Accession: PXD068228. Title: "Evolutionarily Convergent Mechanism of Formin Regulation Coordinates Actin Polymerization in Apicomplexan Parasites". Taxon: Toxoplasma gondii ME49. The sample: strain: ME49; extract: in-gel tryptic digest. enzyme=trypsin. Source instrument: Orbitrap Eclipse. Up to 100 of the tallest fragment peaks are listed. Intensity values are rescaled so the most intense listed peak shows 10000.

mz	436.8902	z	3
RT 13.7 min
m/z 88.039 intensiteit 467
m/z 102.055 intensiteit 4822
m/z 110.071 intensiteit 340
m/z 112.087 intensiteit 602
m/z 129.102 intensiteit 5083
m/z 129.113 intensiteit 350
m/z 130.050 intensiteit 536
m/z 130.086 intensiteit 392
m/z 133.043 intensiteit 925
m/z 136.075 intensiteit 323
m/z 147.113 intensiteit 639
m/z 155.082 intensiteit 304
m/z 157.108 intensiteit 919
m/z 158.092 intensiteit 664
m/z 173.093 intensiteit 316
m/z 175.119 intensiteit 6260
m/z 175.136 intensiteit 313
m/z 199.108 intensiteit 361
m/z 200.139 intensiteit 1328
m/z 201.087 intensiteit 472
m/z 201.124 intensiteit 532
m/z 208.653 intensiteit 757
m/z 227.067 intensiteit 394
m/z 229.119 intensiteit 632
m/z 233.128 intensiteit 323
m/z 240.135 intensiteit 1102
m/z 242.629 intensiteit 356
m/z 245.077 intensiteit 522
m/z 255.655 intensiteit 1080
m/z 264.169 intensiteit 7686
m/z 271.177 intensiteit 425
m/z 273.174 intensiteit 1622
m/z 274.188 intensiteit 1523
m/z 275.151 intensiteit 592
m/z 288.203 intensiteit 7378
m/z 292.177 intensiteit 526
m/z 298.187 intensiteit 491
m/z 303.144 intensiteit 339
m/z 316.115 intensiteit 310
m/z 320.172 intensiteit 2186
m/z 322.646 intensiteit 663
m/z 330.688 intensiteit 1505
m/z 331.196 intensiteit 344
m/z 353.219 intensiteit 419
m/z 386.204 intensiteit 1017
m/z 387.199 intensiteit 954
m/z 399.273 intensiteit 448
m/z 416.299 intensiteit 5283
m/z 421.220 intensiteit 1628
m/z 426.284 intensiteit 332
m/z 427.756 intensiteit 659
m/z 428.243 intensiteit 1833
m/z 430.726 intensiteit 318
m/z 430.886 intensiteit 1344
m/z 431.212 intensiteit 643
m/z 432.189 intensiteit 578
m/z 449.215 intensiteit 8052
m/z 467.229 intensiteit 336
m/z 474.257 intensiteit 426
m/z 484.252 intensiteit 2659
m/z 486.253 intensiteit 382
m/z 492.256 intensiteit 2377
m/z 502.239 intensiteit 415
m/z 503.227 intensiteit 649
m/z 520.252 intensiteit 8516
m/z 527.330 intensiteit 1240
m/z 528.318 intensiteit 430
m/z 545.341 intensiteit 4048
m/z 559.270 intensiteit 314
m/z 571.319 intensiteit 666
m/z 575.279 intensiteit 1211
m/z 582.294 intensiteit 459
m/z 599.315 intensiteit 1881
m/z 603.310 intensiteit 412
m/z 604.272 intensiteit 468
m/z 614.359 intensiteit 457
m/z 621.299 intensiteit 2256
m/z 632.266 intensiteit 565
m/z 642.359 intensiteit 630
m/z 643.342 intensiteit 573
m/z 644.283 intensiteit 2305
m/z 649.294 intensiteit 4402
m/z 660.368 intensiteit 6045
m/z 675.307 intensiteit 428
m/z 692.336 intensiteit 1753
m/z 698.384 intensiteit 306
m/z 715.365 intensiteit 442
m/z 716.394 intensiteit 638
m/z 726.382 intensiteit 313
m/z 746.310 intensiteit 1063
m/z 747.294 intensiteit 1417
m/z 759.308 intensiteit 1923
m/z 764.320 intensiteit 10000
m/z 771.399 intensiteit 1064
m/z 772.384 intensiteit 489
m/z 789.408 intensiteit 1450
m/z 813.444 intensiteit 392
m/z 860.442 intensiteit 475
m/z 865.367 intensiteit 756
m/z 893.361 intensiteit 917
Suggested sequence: RYEAEDEKLR
How sure: secure
PTMs: none; Elemental formula: C55H89N17O20; Monoisotopic mass: 1307.6470 Da; Explained intensity: 74%; Organism: Toxoplasma gondii; Measured neutral mass: 1307.649 Da; Residues whose order the peaks leave open: R1-Y2
Peak assignments:
88.039	immonium D
102.055	immonium E
112.087	immonium R-NH3
129.113	a(1)
136.075	immonium Y
157.108	y(1)-H2O
158.092	y(1)-NH3
173.093	EA-CO internal
175.119	y(1)
200.139	y(3)-NH3 2+
201.087	EA internal
208.653	y(3) 2+
227.067	ED-H2O internal
245.077	ED internal
264.169	y(4)-H2O 2+
271.177	y(2)-NH3
273.174	y(4) 2+
288.203	y(2)
292.177	a(2)
303.144	b(2)-NH3
316.115	AED internal
320.172	b(2)
330.688	y(5) 2+
386.204	y(6)-H2O 2+
399.273	y(3)-NH3
416.299	y(3)
421.220	a(3)
430.726	y(7) 2+
430.886	p-H2O 3+
431.212	p-NH3 3+
432.189	b(3)-NH3
449.215	b(3)
486.253	DEKL internal
492.256	a(4)
502.239	b(4)-H2O
503.227	b(4)-NH3
520.252	b(4)
527.330	y(4)-H2O
528.318	y(4)-NH3
545.341	y(4)
621.299	a(5)
632.266	b(5)-NH3
642.359	y(5)-H2O
643.342	y(5)-NH3
649.294	b(5)
660.368	y(5)
746.310	b(6)-H2O
747.294	b(6)-NH3
764.320	b(6)
771.399	y(6)-H2O
772.384	y(6)-NH3
789.408	y(6)
860.442	y(7)
865.367	a(7)
893.361	b(7)
Likely interfering peptide: IDC(cam)PPDR, 2+, precursor 436.70. Ions: b(2) 229.119, y(3) 387.199, y(4) 484.252, y(5) 644.283, y(6) 759.308